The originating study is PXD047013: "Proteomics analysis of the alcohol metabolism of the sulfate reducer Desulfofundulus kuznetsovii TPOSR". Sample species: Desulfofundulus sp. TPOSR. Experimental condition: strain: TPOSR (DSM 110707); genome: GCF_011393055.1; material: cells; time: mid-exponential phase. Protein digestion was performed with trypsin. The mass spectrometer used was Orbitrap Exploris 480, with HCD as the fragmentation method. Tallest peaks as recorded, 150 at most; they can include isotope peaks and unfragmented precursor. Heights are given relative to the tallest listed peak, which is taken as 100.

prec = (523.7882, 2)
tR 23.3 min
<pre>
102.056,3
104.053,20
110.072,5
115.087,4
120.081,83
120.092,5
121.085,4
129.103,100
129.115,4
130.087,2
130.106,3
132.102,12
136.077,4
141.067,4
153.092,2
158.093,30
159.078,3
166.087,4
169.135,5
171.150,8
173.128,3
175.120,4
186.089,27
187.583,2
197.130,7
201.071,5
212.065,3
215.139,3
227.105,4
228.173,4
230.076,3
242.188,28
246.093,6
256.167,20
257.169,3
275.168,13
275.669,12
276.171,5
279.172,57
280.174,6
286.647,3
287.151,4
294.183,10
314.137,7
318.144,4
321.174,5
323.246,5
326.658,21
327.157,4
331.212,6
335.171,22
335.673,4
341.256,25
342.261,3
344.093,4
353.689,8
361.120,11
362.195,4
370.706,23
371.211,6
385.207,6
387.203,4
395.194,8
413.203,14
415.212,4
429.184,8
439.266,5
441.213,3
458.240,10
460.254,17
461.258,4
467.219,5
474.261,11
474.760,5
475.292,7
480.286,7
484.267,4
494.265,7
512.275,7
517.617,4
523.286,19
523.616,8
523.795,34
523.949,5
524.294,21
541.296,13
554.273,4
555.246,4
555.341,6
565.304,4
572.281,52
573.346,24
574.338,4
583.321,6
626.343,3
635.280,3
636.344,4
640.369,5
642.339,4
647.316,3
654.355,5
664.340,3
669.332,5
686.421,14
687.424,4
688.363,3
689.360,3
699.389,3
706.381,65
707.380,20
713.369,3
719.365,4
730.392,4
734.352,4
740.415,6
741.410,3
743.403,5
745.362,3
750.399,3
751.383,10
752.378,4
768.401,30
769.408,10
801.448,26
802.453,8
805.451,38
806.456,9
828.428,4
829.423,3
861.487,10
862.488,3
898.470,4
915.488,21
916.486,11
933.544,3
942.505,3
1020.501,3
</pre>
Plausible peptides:
* NAGSKNPVFL, probability 98%
Mods: none
Molecular formula: C47H75N13O14
Monoisotopic mass: 1045.5556 Da
Error: +5.9 ppm
Cleavages seen: 6 of 9
Measured neutral mass: 1045.562 Da
Explained peaks: 120.081 = imm F; 121.085 = imm F 13C; 132.102 = y1; 158.093 = a2; 186.089 = b2; 279.172 = y2; 280.174 = y2 13C; 286.647 = b6++; 326.658 = b7-NH3++; 327.157 = b7-NH3++ 13C; 335.171 = b7++; 335.673 = b7++ 13C; 387.203 = internal-GSKN; 439.266 = internal-KNPV; 441.213 = b5-NH3; 458.240 = b5; 475.292 = y4; 554.273 = b6-H2O; 555.246 = b6-NH3; 572.281 = b6; 669.332 = b7; 750.399 = b8-H2O; 751.383 = b8-NH3; 768.401 = b8; 769.408 = b8 13C; 861.487 = y8; 862.488 = y8 13C; 915.488 = y9-NH3; 916.486 = y9-NH3 13C